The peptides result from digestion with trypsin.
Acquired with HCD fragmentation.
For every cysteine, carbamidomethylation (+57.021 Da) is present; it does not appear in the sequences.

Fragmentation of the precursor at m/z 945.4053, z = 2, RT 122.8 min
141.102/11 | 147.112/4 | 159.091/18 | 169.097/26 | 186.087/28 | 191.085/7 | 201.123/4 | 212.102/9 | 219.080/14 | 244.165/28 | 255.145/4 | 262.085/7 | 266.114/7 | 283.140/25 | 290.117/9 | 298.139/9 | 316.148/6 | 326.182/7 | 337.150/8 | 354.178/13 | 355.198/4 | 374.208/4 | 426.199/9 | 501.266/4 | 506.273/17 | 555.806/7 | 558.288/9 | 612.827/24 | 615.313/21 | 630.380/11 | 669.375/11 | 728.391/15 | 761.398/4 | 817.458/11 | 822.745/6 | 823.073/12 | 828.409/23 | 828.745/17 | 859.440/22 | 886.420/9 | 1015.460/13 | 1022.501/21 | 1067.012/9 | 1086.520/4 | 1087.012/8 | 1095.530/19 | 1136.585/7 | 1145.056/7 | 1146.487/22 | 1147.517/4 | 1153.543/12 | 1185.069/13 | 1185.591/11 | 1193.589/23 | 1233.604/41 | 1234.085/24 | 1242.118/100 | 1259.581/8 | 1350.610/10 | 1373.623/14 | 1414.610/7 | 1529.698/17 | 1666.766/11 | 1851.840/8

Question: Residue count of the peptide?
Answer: The peptide is 17 residues long.

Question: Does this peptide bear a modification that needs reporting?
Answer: Yes, the peptide carries oxidation on M6.

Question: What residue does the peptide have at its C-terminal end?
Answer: Lysine, symbol K.

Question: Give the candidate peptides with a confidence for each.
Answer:
* SMAWNM[+15.9949]MYMLGGGAEPK - very likely, 95%

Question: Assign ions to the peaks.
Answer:
186.087  int(GGA)
244.165  y2
859.440  y9
1022.501  y10
615.313  y7
159.091  imm(W)
728.391  y8
219.080  b2
1153.543  y11
1350.610  y13-CH4SO
558.288  y6
290.117  b3
298.139  int(AEP)
1414.610  y13
191.085  a2
355.198  y3-H2O
147.112  y1
501.266  y5

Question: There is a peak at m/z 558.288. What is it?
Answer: The peak at m/z 558.288 is y6: the last 6 residues (GGAEPK), charge 1+.

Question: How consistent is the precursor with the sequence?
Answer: Theoretical m/z = 945.4063, thus error = -1.0 ppm.

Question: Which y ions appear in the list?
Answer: y1, y2, y5, y6, y7, y8, y9, y10, y11 and y13.